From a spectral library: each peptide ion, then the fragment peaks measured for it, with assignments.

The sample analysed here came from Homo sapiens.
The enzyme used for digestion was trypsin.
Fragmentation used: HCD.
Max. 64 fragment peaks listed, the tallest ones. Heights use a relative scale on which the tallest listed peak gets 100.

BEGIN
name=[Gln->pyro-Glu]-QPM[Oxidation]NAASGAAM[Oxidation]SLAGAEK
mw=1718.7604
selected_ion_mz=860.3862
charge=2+
MZ|relative abundance|ion
120.081|12|
129.102|24|y1-H2O+
130.086|10|y1-NH3+
136.076|27|
147.113|19|y1+
169.133|23|
173.129|9|
175.119|36|
183.113|9|
186.123|33|
197.128|19|
201.123|14|
211.108|8|
214.118|11|
215.139|10|
228.134|51|
229.118|11|
230.113|10|internal-AAS
242.150|9|internal-LAG
267.109|8|
268.165|12|
287.100|8|
327.132|8|
339.202|23|
356.126|8|b3+
364.187|8|
404.213|15|y4+
442.175|13|a4+
452.288|8|
470.169|19|b4+
475.251|11|y5+
541.207|71|b5+
612.243|10|b6+
619.307|9|
636.298|10|
646.350|9|
654.391|10|
675.359|8|y7+
700.399|39|
732.394|7|
741.430|8|
743.439|9|
811.508|10|
828.457|36|
858.463|100|
862.430|43|
893.438|9|y9+
895.450|8|
924.441|15|
927.526|18|
934.425|9|
956.443|19|
957.462|14|
1021.497|13|y11+
1044.533|9|y12-CH4SO+
1052.527|9|
1058.521|7|
1084.530|9|
1108.530|21|y12+
1115.577|7|
1179.564|20|y13+
1197.647|9|
1266.599|16|
1421.693|43|
END
Estimated confidence: 0.99